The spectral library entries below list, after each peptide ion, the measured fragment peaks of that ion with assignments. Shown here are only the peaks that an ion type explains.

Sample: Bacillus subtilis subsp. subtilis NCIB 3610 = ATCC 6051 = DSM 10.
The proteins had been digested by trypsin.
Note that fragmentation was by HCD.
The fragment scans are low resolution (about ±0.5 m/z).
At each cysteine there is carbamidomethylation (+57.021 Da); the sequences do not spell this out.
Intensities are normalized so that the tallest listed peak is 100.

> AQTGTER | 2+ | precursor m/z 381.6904
287.1	3	y2-NH3
301.2	3	b3
304.2	5	y2
337.1	8	y6-H2O++
405.1	4	y3
406.1	1	y3 isotope
444.2	3	y4-H2O
462.2	23	y4
463.1	5	y4 isotope
545.2	5	y5-H2O
563.2	100	y5
564.2	15	y5 isotope
674.2	20	y6-NH3
675.3	4	y6-NH3 isotope
Estimated probability: 0.99

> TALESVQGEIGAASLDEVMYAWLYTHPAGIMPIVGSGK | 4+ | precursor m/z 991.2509
286.1	23	b3
348.1	63	y4
387.1	15	a4
415.2	34	b4
447.1	38	y5
543.3	23	y6-NH3 or b11++
573.3	14	a6
657.3	58	y7
658.3	28	y7 isotope
701.3	15	a7
729.3	33	b7
731.4	100	y20+++
786.3	14	b8
788.3	18	y8
949.7	42	y18++
1011.4	22	b10-NH3 or y11-H2O
1028.4	21	b10
1031.5	71	y19++
1085.5	15	b11
1126.6	85	y12
1127.6	52	y12 isotope
Estimated probability: 0.99